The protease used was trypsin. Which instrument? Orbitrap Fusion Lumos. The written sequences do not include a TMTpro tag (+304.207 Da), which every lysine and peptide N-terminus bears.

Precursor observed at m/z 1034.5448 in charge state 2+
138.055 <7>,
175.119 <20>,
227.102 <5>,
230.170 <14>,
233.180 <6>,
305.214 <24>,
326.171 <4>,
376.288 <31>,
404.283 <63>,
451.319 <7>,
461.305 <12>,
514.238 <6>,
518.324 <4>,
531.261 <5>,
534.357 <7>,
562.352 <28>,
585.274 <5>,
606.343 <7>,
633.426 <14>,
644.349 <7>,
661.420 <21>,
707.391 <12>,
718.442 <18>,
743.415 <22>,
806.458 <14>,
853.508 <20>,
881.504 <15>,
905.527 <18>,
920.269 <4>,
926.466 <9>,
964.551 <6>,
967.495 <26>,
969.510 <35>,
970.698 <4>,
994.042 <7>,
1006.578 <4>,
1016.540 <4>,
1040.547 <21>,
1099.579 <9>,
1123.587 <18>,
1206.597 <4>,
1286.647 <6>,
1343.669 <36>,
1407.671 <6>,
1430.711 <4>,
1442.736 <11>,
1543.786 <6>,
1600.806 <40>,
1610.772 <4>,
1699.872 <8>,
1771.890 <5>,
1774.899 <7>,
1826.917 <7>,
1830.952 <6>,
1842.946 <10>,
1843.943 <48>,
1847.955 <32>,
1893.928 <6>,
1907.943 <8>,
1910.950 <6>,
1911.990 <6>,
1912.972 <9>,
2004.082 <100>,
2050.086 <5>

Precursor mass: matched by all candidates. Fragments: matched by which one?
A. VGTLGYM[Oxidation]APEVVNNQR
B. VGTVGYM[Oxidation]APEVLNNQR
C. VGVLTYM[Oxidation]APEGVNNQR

B, sequence VGTVGYM[Oxidation]APEVLNNQR. Totals of matched b and y ions: 5 for A, 14 for B and 4 for C.

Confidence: very strong
Peak identities: 175.119 y1 +R, 531.261 y4 +NNQ, 644.349 y5 +L, 743.415 y6 +V, 969.510 y8 +PE, 1040.547 y9 +A, 1407.671 y12 +GYM[Oxidation], 404.283 b1 +V, 461.305 b2 +G, 562.352 b3 +T, 661.420 b4 +V, 718.442 b5 +G, 881.504 b6 +Y, 1099.579 b8 +M[Oxidation]A, 514.238 y4-17, 1123.587 y10-64, 1286.647 y11-64, 1343.669 y12-64, 1442.736 y13-64, 1543.786 y14-64, 1600.806 y15-64, 376.288 a1, 534.357 a3, 633.426 a4, 853.508 a6, 326.171 internal PEV, 305.214 intact tag